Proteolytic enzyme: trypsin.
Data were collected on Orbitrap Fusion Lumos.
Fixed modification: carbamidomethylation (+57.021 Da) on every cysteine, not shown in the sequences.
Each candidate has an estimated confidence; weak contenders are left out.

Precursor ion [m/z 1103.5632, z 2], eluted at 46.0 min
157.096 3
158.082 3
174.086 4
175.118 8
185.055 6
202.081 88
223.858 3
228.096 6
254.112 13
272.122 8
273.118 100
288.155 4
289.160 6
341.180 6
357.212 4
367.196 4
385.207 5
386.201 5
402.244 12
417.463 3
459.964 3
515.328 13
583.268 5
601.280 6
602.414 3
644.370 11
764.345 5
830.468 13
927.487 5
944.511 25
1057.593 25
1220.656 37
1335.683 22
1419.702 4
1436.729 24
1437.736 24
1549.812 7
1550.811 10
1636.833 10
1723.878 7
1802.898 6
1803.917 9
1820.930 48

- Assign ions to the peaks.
  b3 273.118
b2 202.081
y16 1820.930
y10 1220.656
y8 944.511
y9 1057.593
y12 iso1 1437.736
y12 1436.729
y11 1335.683
y7 830.468
PSS-H2O internal 254.112
y4 515.328
y3 402.244
y5 644.370
y13 iso1 1550.811
y14 1636.833
y16-NH3 1803.917
y1 175.118
PSS internal 272.122
y13 1549.812
y15 1723.878
PSSLTD internal 601.280
b2-NH3 185.055
y2 289.160
b4 386.201
LPSS internal 385.207
y8-NH3 927.487
a2 174.086
y12-NH3 1419.702
SSL internal 288.155

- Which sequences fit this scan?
  SNALPSSLTDYLNSVEILNR [high, 99%]